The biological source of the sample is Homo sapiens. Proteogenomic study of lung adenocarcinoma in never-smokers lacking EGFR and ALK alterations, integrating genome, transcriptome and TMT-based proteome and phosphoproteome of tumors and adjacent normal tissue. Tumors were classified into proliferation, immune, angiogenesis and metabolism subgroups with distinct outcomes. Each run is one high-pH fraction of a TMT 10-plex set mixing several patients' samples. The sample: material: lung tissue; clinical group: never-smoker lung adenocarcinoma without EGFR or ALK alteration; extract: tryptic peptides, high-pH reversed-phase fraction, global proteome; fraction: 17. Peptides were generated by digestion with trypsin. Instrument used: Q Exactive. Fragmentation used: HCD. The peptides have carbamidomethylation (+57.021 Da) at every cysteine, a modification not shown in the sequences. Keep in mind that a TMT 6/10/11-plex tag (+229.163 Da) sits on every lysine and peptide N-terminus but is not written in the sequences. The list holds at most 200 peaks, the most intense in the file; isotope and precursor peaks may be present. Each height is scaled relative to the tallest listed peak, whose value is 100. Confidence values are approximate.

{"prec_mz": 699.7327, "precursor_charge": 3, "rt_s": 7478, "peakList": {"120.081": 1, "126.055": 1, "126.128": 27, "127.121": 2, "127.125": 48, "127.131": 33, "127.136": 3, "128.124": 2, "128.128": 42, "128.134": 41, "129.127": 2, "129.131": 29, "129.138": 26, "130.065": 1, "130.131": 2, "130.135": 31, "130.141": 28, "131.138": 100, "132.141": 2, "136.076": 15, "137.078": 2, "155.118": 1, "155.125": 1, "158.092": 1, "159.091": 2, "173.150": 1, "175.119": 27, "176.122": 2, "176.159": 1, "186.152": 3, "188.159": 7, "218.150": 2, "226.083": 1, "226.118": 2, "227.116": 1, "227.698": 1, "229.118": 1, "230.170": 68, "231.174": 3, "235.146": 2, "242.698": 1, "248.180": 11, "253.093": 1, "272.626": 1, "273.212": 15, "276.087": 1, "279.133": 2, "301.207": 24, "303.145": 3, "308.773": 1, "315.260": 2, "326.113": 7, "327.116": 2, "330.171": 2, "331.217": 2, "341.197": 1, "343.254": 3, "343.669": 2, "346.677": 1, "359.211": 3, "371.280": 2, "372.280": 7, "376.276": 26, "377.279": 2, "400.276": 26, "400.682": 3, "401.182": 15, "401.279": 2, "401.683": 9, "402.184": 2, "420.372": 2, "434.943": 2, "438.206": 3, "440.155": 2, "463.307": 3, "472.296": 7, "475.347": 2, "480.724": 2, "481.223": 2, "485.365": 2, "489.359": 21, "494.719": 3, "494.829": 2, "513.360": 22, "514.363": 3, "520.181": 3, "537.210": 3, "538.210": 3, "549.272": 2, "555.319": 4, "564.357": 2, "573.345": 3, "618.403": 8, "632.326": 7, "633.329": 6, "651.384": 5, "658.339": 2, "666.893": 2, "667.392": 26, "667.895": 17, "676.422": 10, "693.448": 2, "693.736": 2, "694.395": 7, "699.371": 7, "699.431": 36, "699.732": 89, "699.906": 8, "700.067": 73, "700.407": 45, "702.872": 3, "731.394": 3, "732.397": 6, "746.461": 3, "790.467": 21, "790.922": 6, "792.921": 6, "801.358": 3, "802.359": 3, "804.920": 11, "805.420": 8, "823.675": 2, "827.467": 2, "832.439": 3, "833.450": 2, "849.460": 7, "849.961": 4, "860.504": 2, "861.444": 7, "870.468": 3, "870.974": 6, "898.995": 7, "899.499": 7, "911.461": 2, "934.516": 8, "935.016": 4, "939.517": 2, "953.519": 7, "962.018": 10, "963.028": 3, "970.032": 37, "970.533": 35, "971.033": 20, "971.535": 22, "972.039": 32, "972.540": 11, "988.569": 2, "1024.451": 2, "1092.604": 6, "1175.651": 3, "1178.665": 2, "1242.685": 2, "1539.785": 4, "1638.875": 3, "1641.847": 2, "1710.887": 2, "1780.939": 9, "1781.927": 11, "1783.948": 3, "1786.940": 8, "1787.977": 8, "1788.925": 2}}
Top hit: AVLYNYRQNQELK (0.99)
Modified residues: only the fixed ones
Calculated mass: 2096.1784 Da
Mass error: -1.0 ppm
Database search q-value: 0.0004
Taxon: Homo sapiens
Order taken from the database: Y6-R7
Labelled peaks:
126.128,reporter
127.121,reporter
127.125,reporter
127.131,reporter
127.136,reporter
128.124,reporter
128.128,reporter
128.134,reporter
129.127,reporter
129.131,reporter
129.138,reporter
130.131,reporter
130.135,reporter
130.141,reporter
131.138,reporter
132.141,reporter+i
136.076,imm(Y)
137.078,imm(Y)+i
230.170,tag ion
231.174,tag ion+i
273.212,a1
301.207,b1
372.280,a2
376.276,y1
377.279,y1+i
400.276,b2
401.279,b2+i
485.365,a3
489.359,y2
513.360,b3
514.363,b3+i
555.319,b7^2
618.403,y3
676.422,b4
693.736,precursor-18^3
699.732,precursor^3
700.067,precursor^3+i
700.407,precursor^3+2i
702.872,y9-17^2
731.394,b10-18^2
746.461,y4
790.467,b5
792.921,y10^2
804.920,b11^2
805.420,b11^2+i
849.460,y11^2
849.961,y11^2+i
860.504,y5
898.995,y12^2
899.499,y12^2+i
988.569,y6
1092.604,b7-17